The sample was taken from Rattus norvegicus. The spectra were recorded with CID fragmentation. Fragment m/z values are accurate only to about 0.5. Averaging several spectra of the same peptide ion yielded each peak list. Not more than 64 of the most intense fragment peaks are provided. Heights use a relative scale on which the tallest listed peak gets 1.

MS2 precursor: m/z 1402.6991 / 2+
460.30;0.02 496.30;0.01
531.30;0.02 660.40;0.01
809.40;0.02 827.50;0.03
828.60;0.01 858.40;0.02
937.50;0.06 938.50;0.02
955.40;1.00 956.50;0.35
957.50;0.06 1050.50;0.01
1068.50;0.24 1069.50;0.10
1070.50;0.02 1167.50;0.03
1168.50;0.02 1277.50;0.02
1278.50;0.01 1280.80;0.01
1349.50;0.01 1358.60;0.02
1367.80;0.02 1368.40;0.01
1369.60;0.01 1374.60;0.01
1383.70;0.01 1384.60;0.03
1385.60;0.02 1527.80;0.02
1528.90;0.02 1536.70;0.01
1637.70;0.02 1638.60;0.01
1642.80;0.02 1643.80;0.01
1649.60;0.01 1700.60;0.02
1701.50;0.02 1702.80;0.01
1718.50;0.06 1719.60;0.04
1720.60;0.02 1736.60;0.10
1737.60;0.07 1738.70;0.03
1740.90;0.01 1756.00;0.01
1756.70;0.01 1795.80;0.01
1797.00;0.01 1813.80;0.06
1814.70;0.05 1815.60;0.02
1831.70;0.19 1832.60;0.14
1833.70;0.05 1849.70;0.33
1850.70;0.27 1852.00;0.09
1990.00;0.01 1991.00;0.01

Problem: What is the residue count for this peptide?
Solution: 26 amino acid residues.

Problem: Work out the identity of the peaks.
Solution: 531.30 [y5]; 858.40 [y8]; 955.40 [y9]; 1068.50 [y10]; 1167.50 [y11]; 1527.80 [y14]; 1642.80 [y15]; 1277.50 [b12]; 1736.60 [b16]; 1849.70 [b17]; 937.50 [y9-H2O]; 1831.70 [b17-H2O]; 938.50 [y9-H2O isotope]; 956.50 [y9 isotope]; 1069.50 [y10 isotope]; 1168.50 [y11 isotope]; 1278.50 [b12 isotope]; 1528.90 [y14 isotope]; 1643.80 [y15 isotope]; 1737.60 [b16 isotope]; 1832.60 [b17-H2O isotope]; 1850.70 [b17 isotope]

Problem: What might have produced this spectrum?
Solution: GELLSSLDSFLDC[Carbamidomethyl]SLVLPPTEAPSEK [almost certain, 99%]

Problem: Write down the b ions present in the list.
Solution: b12, b16 and b17.

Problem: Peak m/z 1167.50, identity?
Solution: The ion y11 accounts for m/z 1167.50: the last 11 residues (VLPPTEAPSEK), charge 1+.

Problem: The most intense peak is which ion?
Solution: m/z 955.40 = y9; the last 9 residues (PPTEAPSEK), charge 1+.

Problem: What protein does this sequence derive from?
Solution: Band 3 anion transport protein (Slc4a1, P23562), residues 318 to 343.